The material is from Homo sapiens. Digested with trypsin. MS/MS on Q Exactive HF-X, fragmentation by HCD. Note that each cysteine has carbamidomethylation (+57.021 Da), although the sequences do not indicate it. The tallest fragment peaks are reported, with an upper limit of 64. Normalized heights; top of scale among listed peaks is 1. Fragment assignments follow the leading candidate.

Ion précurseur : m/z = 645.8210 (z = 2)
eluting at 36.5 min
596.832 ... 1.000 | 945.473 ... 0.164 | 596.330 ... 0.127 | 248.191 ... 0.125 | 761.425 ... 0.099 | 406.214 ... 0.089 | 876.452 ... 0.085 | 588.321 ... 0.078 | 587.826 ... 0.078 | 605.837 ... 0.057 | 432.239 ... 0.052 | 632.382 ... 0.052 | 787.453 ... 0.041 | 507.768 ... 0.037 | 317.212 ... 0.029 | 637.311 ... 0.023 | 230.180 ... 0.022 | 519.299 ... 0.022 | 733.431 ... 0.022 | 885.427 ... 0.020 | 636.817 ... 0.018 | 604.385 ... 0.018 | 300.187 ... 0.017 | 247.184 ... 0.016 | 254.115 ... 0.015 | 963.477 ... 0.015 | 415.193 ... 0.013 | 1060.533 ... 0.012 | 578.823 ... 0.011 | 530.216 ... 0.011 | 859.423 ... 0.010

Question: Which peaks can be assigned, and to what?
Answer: y2 +PK(+4.03) 248.191 | y3 +S(+79.97) 415.193 | y4 +D 530.216 | y7 +LLE 885.427 | b4 406.214 | b5 +L 519.299 | b6 +L 632.382 | b7 +E 761.425 | b8 +D 876.452 | y2-H2O 230.180 | y3-H3PO4 317.212 | y4-H3PO4 432.239 | y7-H3PO4 787.453 | b8-NH3 859.423 | b9-H3PO4 945.473 | a6 604.385 | a7 733.431 | p-H3PO4^2 596.832 | p-H2O^2 636.817 | p-NH3^2 637.311

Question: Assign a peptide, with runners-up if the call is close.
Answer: R(+6.02)AGDLLEDS(+79.97)PK(+4.03)
Assignment confidence: 99%
Lower-ranked matches: none

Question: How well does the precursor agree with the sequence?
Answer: Calc. m/z 645.8204, error +1.0 ppm.